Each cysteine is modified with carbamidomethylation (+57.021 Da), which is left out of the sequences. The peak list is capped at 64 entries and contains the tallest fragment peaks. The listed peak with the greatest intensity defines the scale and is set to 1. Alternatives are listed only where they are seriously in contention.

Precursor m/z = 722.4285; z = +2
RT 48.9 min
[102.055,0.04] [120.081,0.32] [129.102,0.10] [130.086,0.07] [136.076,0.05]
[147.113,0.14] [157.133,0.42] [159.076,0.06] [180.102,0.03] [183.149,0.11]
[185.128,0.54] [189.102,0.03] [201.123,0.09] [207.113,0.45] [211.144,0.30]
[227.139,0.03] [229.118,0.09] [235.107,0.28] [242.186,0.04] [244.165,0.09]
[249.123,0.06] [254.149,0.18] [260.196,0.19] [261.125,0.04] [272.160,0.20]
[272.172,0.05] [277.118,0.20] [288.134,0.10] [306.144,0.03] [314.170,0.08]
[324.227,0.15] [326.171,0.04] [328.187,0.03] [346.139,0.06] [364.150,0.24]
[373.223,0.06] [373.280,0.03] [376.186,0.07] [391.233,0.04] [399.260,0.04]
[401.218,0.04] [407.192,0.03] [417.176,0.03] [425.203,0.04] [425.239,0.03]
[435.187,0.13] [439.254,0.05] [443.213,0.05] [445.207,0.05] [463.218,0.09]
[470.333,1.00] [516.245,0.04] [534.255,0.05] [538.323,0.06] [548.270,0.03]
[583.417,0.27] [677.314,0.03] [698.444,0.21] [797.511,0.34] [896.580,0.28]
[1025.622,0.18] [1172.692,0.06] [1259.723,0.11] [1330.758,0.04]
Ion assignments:
y1: 147.113
y2: 260.196
y3: 373.280
y4: 470.333
y5: 583.417
y6: 698.444
y7: 797.511
y7^2: 399.260
y8: 896.580
y9: 1025.622
y10: 1172.692
y11: 1259.723
y12: 1330.758
b2: 185.128
b3: 272.160
b5: 548.270
y1-H2O: 129.102
y1-NH3: 130.086
y2-H2O: 242.186
b3-H2O: 254.149
b4-H2O: 401.218
a2: 157.133
a3: 244.165
AS internal: 159.076
IP-CO internal: 183.149
EV-CO internal: 201.123
SF-CO internal: 207.113
IP internal: 211.144
EV internal: 229.118
SF internal: 235.107
FE-CO internal: 249.123
FE internal: 277.118
ASF-H2O internal: 288.134
ASF internal: 306.144
VVD internal: 314.170
IPL internal: 324.227
DIP internal: 326.171
EVV internal: 328.187
SFE-H2O internal: 346.139
SFE internal: 364.150
FEV internal: 376.186
VDIP internal: 425.239
ASFE internal: 435.187
DIPL internal: 439.254
EVVD internal: 443.213
SFEV internal: 463.218
immonium E: 102.055
immonium F: 120.081
Best match: IASFEVVDIPLIK, 0.99
Molecular formula: C69H114N14O19; Theoretical neutral mass: 1442.8385 Da; Backbone bonds with an ion: 12 of 12; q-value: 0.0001; Species: Acetivibrio thermocellus; Precursor neutral mass: 1442.842 Da; Order taken from the database: none

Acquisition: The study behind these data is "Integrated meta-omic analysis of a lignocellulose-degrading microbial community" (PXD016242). Conditions of this sample: organism: SEM1b microbial consortium (Ruminiclostridium thermocellum, Coprothermobacter proteolyticus, Methanothermobacter thermautotrophicus and others); material: cells from culture; medium: spruce cellulose medium; time: 13 h. Peptides were produced with trypsin as the protease. How were the spectra acquired? On Q Exactive, using HCD.